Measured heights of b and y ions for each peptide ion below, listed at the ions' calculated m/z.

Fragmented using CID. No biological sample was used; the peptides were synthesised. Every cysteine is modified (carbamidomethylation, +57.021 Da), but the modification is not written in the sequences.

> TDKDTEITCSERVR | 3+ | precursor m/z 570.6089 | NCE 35
mz:683.325 int:999 annotation:y(11)^2
mz:625.812 int:565 annotation:y(10)^2
mz:747.372 int:503 annotation:y(12)^2
mz:510.766 int:135 annotation:y(8)^2
mz:460.204 int:69 annotation:b(4)
mz:804.886 int:59 annotation:y(13)^2
mz:561.251 int:51 annotation:b(5)
mz:454.224 int:34 annotation:y(7)^2
mz:690.294 int:33 annotation:b(6)
mz:217.082 int:29 annotation:b(2)
mz:215.648 int:28 annotation:y(3)^2
mz:768.354 int:26 annotation:b(13)^2
mz:575.288 int:20 annotation:y(9)^2
mz:430.288 int:17 annotation:y(3)
mz:403.701 int:17 annotation:y(6)^2
mz:345.177 int:16 annotation:b(3)
mz:532.732 int:13 annotation:b(9)^2
mz:175.119 int:13 annotation:y(1)
mz:803.378 int:11 annotation:b(7)
mz:646.363 int:9 annotation:y(5)
mz:1280.531 int:8 annotation:b(11)
mz:806.394 int:8 annotation:y(6)
mz:452.717 int:7 annotation:b(8)^2
mz:718.820 int:7 annotation:b(12)^2
mz:323.685 int:5 annotation:y(5)^2
mz:274.187 int:5 annotation:y(2)
mz:904.426 int:4 annotation:b(8)
mz:1064.456 int:4 annotation:b(9)
mz:907.441 int:3 annotation:y(7)
mz:173.092 int:2 annotation:b(3)^2
mz:576.248 int:2 annotation:b(10)^2
mz:402.193 int:1 annotation:b(7)^2
mz:281.129 int:1 annotation:b(5)^2
mz:280.169 int:1 annotation:y(4)^2
mz:1020.526 int:1 annotation:y(8)
mz:1151.489 int:1 annotation:b(10)

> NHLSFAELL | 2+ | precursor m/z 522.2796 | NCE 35
mz:456.732 int:999 annotation:b(8)^2
mz:799.373 int:390 annotation:b(7)
mz:912.457 int:196 annotation:b(8)
mz:245.186 int:108 annotation:y(2)
mz:670.331 int:54 annotation:b(6)
mz:400.190 int:54 annotation:b(7)^2
mz:374.229 int:25 annotation:y(3)
mz:445.266 int:15 annotation:y(4)
mz:599.294 int:15 annotation:b(5)
mz:452.225 int:13 annotation:b(4)
mz:592.334 int:9 annotation:y(5)
mz:365.193 int:7 annotation:b(3)
mz:252.109 int:4 annotation:b(2)
mz:679.366 int:4 annotation:y(6)
mz:792.450 int:3 annotation:y(7)
mz:465.258 int:3 annotation:y(8)^2
mz:335.669 int:2 annotation:b(6)^2
mz:300.150 int:1 annotation:b(5)^2
mz:929.509 int:1 annotation:y(8)

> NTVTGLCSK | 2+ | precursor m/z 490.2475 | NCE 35
mz:665.329 int:999 annotation:y(6)
mz:764.397 int:753 annotation:y(7)
mz:473.235 int:462 annotation:b(5)
mz:216.098 int:363 annotation:b(2)
mz:564.281 int:277 annotation:y(5)
mz:315.166 int:272 annotation:b(3)
mz:416.214 int:172 annotation:b(4)
mz:507.260 int:108 annotation:y(4)
mz:433.226 int:104 annotation:y(8)^2
mz:394.175 int:99 annotation:y(3)
mz:586.320 int:88 annotation:b(6)
mz:382.702 int:64 annotation:y(7)^2
mz:833.382 int:51 annotation:b(8)
mz:234.145 int:42 annotation:y(2)
mz:746.350 int:30 annotation:b(7)
mz:147.113 int:21 annotation:y(1)
mz:865.445 int:18 annotation:y(8)
mz:333.168 int:17 annotation:y(6)^2
mz:254.133 int:16 annotation:y(4)^2
mz:282.644 int:9 annotation:y(5)^2

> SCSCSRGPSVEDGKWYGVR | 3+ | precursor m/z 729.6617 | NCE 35
mz:970.458 int:999 annotation:y(17)^2
mz:680.352 int:807 annotation:y(5)
mz:433.238 int:358 annotation:y(7)^2
mz:865.468 int:261 annotation:y(7)
mz:980.495 int:258 annotation:y(8)
mz:494.272 int:255 annotation:y(4)
mz:926.942 int:243 annotation:y(16)^2
mz:847.357 int:239 annotation:b(15)^2
mz:1322.510 int:235 annotation:b(12)
mz:1006.933 int:201 annotation:b(18)^2
mz:490.751 int:179 annotation:y(8)^2
mz:1078.440 int:151 annotation:b(10)
mz:1109.537 int:149 annotation:y(9)
mz:846.926 int:145 annotation:y(15)^2
mz:1207.483 int:139 annotation:b(11)
mz:795.287 int:109 annotation:b(7)
mz:331.209 int:105 annotation:y(3)
mz:495.133 int:104 annotation:b(4)
mz:555.272 int:100 annotation:y(9)^2
mz:957.399 int:89 annotation:b(17)^2
mz:979.372 int:78 annotation:b(9)
mz:247.640 int:77 annotation:y(4)^2
mz:248.070 int:77 annotation:b(2)
mz:648.323 int:74 annotation:y(11)^2
mz:808.446 int:69 annotation:y(6)
mz:604.807 int:67 annotation:y(10)^2
mz:928.888 int:65 annotation:b(16)^2
mz:738.266 int:60 annotation:b(6)
mz:803.410 int:57 annotation:y(14)^2
mz:1208.606 int:56 annotation:y(10)
mz:490.190 int:56 annotation:b(9)^2
mz:1050.473 int:50 annotation:y(18)^2
mz:539.724 int:48 annotation:b(10)^2
mz:892.340 int:45 annotation:b(8)
mz:1379.531 int:43 annotation:b(13)
mz:398.147 int:43 annotation:b(7)^2
mz:582.165 int:35 annotation:b(5)
mz:754.317 int:34 annotation:b(14)^2
mz:335.102 int:31 annotation:b(3)
mz:661.759 int:31 annotation:b(12)^2
mz:690.269 int:30 annotation:b(13)^2
mz:274.187 int:23 annotation:y(2)
mz:1295.638 int:20 annotation:y(11)
mz:1449.712 int:8 annotation:y(13)

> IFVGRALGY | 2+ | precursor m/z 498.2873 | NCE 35
mz:735.415 int:999 annotation:y(7)
mz:261.160 int:430 annotation:b(2)
mz:636.346 int:315 annotation:y(6)
mz:757.472 int:251 annotation:b(7)
mz:239.103 int:134 annotation:y(2)
mz:368.211 int:117 annotation:y(7)^2
mz:182.081 int:82 annotation:y(1)
mz:360.228 int:70 annotation:b(3)
mz:814.493 int:70 annotation:b(8)
mz:882.483 int:57 annotation:y(8)
mz:441.745 int:54 annotation:y(8)^2
mz:407.750 int:48 annotation:b(8)^2
mz:644.388 int:35 annotation:b(6)
mz:573.351 int:20 annotation:b(5)
mz:352.187 int:14 annotation:y(3)
mz:579.325 int:13 annotation:y(5)
mz:379.240 int:11 annotation:b(7)^2
mz:423.224 int:10 annotation:y(4)
mz:417.250 int:8 annotation:b(4)
mz:322.698 int:1 annotation:b(6)^2
mz:287.179 int:1 annotation:b(5)^2

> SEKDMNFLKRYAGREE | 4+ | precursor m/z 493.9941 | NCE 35
mz:586.298 int:999 annotation:y(14)^3
mz:561.307 int:328 annotation:y(9)^2
mz:505.258 int:311 annotation:y(12)^3
mz:504.765 int:143 annotation:y(8)^2
mz:814.896 int:129 annotation:y(13)^2
mz:634.841 int:101 annotation:y(10)^2
mz:691.862 int:93 annotation:y(11)^2
mz:423.563 int:91 annotation:y(10)^3
mz:460.204 int:66 annotation:b(4)
mz:757.383 int:51 annotation:y(12)^2
mz:440.717 int:51 annotation:y(7)^2
mz:566.291 int:42 annotation:b(14)^3
mz:217.082 int:41 annotation:b(2)
mz:217.106 int:41 annotation:y(3)^2
mz:705.287 int:39 annotation:b(6)
mz:374.540 int:32 annotation:y(9)^3
mz:629.312 int:28 annotation:y(15)^3
mz:591.244 int:22 annotation:b(5)
mz:724.326 int:20 annotation:y(6)
mz:852.356 int:19 annotation:b(7)
mz:345.177 int:9 annotation:b(3)
mz:353.147 int:9 annotation:b(6)^2
mz:625.322 int:7 annotation:b(10)^2
mz:547.271 int:5 annotation:b(9)^2
mz:362.667 int:3 annotation:y(6)^2
mz:365.183 int:3 annotation:b(9)^3
mz:148.060 int:3 annotation:y(1)
mz:514.257 int:2 annotation:b(13)^3
mz:230.606 int:2 annotation:b(4)^2
mz:336.846 int:2 annotation:y(8)^3
mz:965.440 int:2 annotation:b(8)
mz:281.135 int:2 annotation:y(5)^2
mz:296.126 int:2 annotation:b(5)^2
mz:742.372 int:1 annotation:b(12)^2
mz:294.147 int:1 annotation:y(7)^3
mz:277.103 int:1 annotation:y(2)
mz:173.092 int:1 annotation:b(3)^2
mz:880.427 int:1 annotation:y(7)
mz:495.250 int:1 annotation:b(12)^3
mz:913.454 int:1 annotation:b(15)^2